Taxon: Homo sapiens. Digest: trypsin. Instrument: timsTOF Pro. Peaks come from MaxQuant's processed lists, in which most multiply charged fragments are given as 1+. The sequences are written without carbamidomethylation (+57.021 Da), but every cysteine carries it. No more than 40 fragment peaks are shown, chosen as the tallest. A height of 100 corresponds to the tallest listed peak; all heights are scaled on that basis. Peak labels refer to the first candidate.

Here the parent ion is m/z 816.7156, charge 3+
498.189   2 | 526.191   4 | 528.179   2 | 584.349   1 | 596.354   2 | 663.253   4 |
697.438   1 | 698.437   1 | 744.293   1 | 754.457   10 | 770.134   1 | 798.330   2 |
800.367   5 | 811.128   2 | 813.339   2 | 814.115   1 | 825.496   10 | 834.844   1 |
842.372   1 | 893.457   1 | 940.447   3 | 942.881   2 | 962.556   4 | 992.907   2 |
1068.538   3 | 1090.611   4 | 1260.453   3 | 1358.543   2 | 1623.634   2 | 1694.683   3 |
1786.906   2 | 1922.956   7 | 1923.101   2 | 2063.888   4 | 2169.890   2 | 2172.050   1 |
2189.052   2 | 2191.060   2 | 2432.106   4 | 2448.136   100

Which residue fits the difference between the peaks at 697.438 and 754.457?
A difference of 57.019 is observed; it matches glycine (G), residue mass 57.021.

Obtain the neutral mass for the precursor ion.
2447.125 Da, i.e. (m/z − 1.00728) × 3.

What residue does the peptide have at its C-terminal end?
Residue: arginine (R).

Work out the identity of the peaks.
2448.136 p, 754.457 y7, 825.496 y8, 1922.956 y16, 962.556 y9, 2063.888 b18, 526.191 b5, 1090.611 y10, 663.253 b6, 1694.683 b14, 1623.634 b13, 2189.052 y18, 1358.543 b11, 2172.050 y18-NH3, 584.349 y5, 697.438 y6, 893.457 y15²⁺

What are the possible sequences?
SGDEHHYCCIVQHAGLAQPLR
Estimated confidence: 0.99

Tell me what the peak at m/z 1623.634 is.
The annotation at m/z 1623.634 is b13, which stands for the first 13 residues (SGDEHHYCCIVQH), charge 1+.

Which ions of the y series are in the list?
y5, y6, y7, y8, y9, y10, y15, y16 and y18.

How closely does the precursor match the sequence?
Referenced to the computed m/z of 816.7147, the error is +1.1 ppm.